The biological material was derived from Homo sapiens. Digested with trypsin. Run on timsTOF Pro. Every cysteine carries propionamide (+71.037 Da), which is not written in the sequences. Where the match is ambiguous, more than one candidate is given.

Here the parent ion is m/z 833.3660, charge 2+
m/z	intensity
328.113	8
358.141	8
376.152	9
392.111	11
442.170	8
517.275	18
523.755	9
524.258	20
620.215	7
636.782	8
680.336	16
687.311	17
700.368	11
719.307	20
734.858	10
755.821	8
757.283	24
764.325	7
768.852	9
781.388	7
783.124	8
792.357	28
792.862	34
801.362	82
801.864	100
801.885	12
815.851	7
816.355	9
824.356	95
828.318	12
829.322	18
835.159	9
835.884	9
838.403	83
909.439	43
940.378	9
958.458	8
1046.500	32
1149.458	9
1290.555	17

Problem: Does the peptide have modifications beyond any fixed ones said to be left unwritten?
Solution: Yes, the peptide is modified: oxidation on M3.

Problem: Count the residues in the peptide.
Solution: Peptide length = 15 residues.

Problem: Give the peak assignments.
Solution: prec-CH4SO++ isotope (801.864), prec-H2O++ (824.356), y8 (838.403), prec-CH4SO++ (801.362), y9 (909.439), y10 (1046.500), b6 (757.283), y13++ (719.307), y5 (517.275), y12 (1290.555), y13-CH4SO++ (687.311), y6 (680.336), b7 (828.318), internal-M[+15.9949]ED (392.111), b3 (376.152), b10 (1149.458), y14++ (768.852), y10++ (523.755), y12-H2O++ (636.782), b3-H2O (358.141), y7 (781.388), b7-CH4SO (764.325), b5 (620.215)

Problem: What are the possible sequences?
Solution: EVM[+15.9949]EDHAGTYGLGDR - firm